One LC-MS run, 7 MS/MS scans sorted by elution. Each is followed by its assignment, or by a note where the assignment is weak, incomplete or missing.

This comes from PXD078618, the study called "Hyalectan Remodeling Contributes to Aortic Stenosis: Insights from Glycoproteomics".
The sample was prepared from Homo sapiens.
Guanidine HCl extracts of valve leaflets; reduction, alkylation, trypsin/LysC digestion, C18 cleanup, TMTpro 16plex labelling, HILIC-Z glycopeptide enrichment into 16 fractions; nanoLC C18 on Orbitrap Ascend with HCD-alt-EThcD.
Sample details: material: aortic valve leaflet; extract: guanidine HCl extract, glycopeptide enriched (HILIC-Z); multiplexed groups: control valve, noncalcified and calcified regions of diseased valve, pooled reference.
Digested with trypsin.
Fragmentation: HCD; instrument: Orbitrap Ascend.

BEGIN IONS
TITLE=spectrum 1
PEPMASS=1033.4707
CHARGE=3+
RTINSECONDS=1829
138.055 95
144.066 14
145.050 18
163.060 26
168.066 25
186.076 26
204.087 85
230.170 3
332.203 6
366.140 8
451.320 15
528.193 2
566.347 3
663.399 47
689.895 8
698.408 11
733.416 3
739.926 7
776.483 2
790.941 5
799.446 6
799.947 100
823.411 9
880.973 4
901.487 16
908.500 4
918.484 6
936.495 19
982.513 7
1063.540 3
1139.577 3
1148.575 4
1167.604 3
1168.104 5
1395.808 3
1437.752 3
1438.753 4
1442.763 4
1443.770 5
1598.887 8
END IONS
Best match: [TMTpro]-N[Glycan:HexNAc2Hex8]NSIPDK[TMTpro] [0.90]
Monoisotopic mass: 3097.3828 Da
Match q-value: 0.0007
Order not fixed by the main ion series: N1-S3
Peak assignments: 799.947 = Y1++, 138.055 = oxonium HexNAc fragment, 204.087 = oxonium HexNAc, 663.399 = y3, 186.076 = oxonium HexNAc-H2O, 168.066 = oxonium HexNAc-2H2O, 901.487 = Y2++, 451.320 = y1, 144.066 = oxonium HexNAc fragment, 698.408 = Y0++, 366.140 = oxonium HexHexNAc, 1598.887 = Y1, 982.513 = Y3++, 332.203 = y3++, 733.416 = b4, 566.347 = y2, 1395.808 = Y0, 1063.540 = Y4++, 528.193 = oxonium Hex2HexNAc, 776.483 = y4

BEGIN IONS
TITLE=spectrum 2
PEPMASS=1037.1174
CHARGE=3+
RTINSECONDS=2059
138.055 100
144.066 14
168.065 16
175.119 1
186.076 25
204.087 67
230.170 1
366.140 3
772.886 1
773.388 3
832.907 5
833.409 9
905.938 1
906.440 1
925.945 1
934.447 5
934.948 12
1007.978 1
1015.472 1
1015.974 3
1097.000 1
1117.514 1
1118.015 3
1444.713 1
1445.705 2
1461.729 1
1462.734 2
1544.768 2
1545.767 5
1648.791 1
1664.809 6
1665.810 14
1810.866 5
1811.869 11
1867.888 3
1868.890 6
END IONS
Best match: no confident match

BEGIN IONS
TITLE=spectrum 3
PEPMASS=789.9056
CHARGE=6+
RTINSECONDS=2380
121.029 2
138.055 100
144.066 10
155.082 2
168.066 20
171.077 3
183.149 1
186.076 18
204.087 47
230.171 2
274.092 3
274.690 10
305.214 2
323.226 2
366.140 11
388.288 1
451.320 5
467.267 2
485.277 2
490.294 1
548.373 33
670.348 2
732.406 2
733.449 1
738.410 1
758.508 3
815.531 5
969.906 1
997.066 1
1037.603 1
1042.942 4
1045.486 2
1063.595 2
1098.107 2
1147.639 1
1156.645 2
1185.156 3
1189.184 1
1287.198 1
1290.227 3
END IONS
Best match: not identified

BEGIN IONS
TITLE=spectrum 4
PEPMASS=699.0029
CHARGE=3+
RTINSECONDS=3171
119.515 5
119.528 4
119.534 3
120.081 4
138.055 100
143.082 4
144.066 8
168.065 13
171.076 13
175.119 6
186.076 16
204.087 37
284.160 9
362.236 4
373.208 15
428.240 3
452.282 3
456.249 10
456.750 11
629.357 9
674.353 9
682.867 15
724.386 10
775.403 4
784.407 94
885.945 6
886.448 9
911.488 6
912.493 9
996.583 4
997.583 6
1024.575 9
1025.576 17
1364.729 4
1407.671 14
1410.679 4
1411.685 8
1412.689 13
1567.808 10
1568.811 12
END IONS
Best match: [TMTpro]-FN[Glycan:HexNAc2Hex2]GSVSFFR [0.90]
Monoisotopic mass: 2093.9853 Da
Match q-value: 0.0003
Order not fixed by the main ion series: N2-F8
Peak assignments: 138.055 = oxonium HexNAc fragment, 784.407 = Y1++, 204.087 = oxonium HexNAc, 186.076 = oxonium HexNAc-H2O, 682.867 = Y0++, 168.065 = oxonium HexNAc-2H2O, 1568.811 = Y1 13C, 1567.808 = Y1, 724.386 = y6-H2O, 886.448 = Y2++ 13C, 144.066 = oxonium HexNAc fragment, 175.119 = y1, 885.945 = Y2++, 120.081 = imm F, 1364.729 = Y0, 452.282 = b1

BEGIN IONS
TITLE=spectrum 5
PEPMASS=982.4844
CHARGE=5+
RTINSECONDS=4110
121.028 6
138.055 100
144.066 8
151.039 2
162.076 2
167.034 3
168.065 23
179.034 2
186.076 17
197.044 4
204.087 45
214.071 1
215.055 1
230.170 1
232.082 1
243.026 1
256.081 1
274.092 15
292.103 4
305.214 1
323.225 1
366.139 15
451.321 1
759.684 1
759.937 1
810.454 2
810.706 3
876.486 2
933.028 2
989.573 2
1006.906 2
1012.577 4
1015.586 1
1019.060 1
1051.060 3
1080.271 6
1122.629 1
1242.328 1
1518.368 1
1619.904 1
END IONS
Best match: [TMTpro]-VDK[TMTpro]DLQSLEDILHQVEN[Glycan:HexNAc3Hex6NeuAc1]K[TMTpro] [0.90]
Monoisotopic mass: 4907.3625 Da
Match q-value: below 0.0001
Order not fixed by the main ion series: V1-D10, H13-N17
Peak assignments: 138.055 = oxonium HexNAc fragment, 204.087 = oxonium HexNAc, 168.065 = oxonium HexNAc-2H2O, 186.076 = oxonium HexNAc-H2O, 366.139 = oxonium HexHexNAc, 274.092 = oxonium NeuAc-H2O, 144.066 = oxonium HexNAc fragment, 1080.271 = Y1+++, 1012.577 = Y0+++, 292.103 = oxonium NeuAc, 810.454 = b9-NH3++, 876.486 = b10++, 933.028 = b11++, 989.573 = b12++, 1619.904 = b9-NH3, 451.321 = y1, 759.937 = Y0++++ 13C, 1518.368 = Y0++, 305.214 = intact tag, 759.684 = Y0++++

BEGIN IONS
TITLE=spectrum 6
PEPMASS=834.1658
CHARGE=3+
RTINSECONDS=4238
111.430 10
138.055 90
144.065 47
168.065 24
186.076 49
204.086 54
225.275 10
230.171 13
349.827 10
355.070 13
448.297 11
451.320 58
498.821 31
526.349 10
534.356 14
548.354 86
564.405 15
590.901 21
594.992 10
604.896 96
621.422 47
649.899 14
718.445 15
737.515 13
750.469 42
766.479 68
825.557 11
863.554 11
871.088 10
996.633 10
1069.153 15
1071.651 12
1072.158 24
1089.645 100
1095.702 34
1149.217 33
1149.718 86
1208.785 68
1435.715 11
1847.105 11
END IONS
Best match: [TMTpro]-K[TMTpro]SATVIPEIEGIK[TMTpro] plus O-linked sugar of composition HexNAc1 (+203.079 Da), site not determined [0.90]
Peak assignments: 1089.645 = y7, 604.896 = b6++, 138.055 = oxonium HexNAc fragment, 1149.718 = Y0++ 13C, 548.354 = b5++, 766.479 = Y0+++, 1208.785 = b6, 451.320 = y1, 204.086 = oxonium HexNAc, 186.076 = oxonium HexNAc-H2O, 144.065 = oxonium HexNAc fragment, 621.422 = y3, 750.469 = y4, 1095.702 = b5, 1149.217 = Y0++, 498.821 = b4++, 168.065 = oxonium HexNAc-2H2O, 564.405 = y2, 737.515 = b1, 863.554 = y5, 1847.105 = b12, 448.297 = b3++, 996.633 = b4

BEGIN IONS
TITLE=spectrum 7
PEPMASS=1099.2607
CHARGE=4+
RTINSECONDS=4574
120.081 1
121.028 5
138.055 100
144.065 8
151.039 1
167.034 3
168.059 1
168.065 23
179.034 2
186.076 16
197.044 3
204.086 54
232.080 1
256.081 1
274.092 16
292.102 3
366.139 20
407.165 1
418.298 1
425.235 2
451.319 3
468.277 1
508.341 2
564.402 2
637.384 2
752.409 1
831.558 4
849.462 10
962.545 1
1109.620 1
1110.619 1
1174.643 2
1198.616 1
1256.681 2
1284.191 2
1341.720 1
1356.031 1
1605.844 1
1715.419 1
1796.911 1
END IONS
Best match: no reliable match